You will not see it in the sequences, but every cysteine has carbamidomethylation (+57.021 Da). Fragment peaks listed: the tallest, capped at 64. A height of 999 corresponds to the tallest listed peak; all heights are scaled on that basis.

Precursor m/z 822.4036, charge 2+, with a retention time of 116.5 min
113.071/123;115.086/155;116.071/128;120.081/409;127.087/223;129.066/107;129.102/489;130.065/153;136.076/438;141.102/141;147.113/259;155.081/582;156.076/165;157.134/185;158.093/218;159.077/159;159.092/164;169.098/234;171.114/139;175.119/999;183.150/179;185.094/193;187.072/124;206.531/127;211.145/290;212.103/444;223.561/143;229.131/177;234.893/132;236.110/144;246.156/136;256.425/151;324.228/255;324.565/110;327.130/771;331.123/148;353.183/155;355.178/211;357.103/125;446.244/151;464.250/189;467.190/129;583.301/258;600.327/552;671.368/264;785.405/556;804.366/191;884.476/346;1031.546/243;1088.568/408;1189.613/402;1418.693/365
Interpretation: GAPGGDTGFVNAPWAAR
Confidence: near certain
Formula: C73H106N22O22
Mass error: +4.5 ppm
Intensity explained: 63%
Backbone bonds with an ion: 11 of 16
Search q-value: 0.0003
Protein match: Uncharacterized protein (CHLRE_03g171800v5, A8IEJ6)
Measured neutral mass: 1642.793 Da
Annotated peaks: {"120.081": "Imm-F", "127.087": "internal-PG-CO", "129.066": "b2", "141.102": "internal-AP-CO", "155.081": "internal-PG", "158.093": "y1-NH3", "159.077": "internal-TG", "159.092": "Imm-W", "169.098": "internal-AP", "175.119": "y1", "212.103": "internal-PGG", "229.131": "y2-NH3", "246.156": "y2", "327.130": "internal-PGGD", "331.123": "internal-GGDT", "355.178": "internal-APW", "583.301": "y5-NH3", "600.327": "y5", "671.368": "y6", "785.405": "y7", "884.476": "y8", "1031.546": "y9", "1088.568": "y10", "1189.613": "y11", "1418.693": "y14"}

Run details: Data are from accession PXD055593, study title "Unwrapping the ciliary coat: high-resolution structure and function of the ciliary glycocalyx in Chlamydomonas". The sample under study is from Chlamydomonas reinhardtii. Experimental condition: strain: M32; genotype: wild type; material: isolated cilia. The digesting enzyme was trypsin. Instrument and fragmentation method: Q Exactive HF, HCD.